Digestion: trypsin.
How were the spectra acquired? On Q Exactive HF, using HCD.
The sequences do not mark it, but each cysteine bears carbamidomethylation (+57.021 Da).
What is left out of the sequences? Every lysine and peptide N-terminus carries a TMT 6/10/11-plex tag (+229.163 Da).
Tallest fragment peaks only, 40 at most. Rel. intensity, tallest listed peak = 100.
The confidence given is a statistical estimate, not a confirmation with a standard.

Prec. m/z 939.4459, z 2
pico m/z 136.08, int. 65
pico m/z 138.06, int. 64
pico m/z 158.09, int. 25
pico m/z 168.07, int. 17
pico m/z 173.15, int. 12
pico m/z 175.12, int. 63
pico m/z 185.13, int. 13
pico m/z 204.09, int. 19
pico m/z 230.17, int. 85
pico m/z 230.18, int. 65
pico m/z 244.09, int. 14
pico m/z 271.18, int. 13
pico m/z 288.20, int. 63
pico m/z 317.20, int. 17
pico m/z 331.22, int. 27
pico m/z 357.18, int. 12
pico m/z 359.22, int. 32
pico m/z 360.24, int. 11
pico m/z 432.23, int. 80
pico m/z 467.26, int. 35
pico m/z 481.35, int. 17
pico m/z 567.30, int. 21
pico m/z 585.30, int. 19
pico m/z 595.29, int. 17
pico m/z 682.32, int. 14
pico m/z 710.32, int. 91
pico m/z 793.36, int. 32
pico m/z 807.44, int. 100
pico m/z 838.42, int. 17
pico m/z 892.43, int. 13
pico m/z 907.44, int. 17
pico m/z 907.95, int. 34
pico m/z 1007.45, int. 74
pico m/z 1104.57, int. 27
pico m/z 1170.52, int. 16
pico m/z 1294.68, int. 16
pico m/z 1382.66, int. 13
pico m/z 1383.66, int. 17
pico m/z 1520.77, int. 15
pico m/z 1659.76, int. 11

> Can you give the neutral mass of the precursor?
Neutral mass = 2 × (m/z − 1.00728) = 1876.877 Da.

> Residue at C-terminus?
It is arginine (R).

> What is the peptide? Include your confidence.
SDYDM[Oxidation]VDYLNELR
Estimated probability: 99%
Also possible: none

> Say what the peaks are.
136.08 -> immonium Y; 158.09 -> y1-NH3; 175.12 -> y1; 230.17 -> intact tag; 244.09 -> NE internal; 271.18 -> y2-NH3; 288.20 -> y2; 317.20 -> b1; 357.18 -> LNE internal; 432.23 -> b2; 567.30 -> a3; 595.29 -> b3; 682.32 -> a4; 710.32 -> b4; 793.36 -> b5-CH4SO; 807.44 -> y6; 892.43 -> b6-CH4SO; 907.44 -> parent-CH4SO 2+; 907.95 -> parent-CH4SO 2+ isotope; 1007.45 -> b7-CH4SO; 1104.57 -> y9-CH4SO; 1170.52 -> b8-CH4SO; 1382.66 -> y11-CH4SO; 1383.66 -> y11-CH4SO isotope